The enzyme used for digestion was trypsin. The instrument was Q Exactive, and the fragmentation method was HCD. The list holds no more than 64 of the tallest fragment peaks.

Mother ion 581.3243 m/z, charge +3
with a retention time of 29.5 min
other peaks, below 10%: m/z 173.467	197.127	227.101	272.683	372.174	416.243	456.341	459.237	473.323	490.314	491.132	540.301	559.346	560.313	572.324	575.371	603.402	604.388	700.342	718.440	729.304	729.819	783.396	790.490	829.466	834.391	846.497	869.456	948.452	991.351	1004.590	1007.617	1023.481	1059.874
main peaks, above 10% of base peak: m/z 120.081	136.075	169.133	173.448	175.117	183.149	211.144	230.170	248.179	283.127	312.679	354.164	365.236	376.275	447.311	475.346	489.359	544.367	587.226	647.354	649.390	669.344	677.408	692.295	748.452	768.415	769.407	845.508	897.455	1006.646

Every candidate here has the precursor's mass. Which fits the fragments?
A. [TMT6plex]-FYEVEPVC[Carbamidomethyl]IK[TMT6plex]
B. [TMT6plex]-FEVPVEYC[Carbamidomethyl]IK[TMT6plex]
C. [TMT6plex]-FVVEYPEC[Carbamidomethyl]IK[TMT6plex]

A.

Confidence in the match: confident, 99%
Fragment matches: 376.275: y1; 120.081: immonium F; 230.170: intact tag; 649.390: y3; 897.455: b5; 669.344: b3; 768.415: b4; 489.359: y2; 748.452: y4; 845.508: y5; 136.075: immonium Y; 869.456: a5; 540.301: b2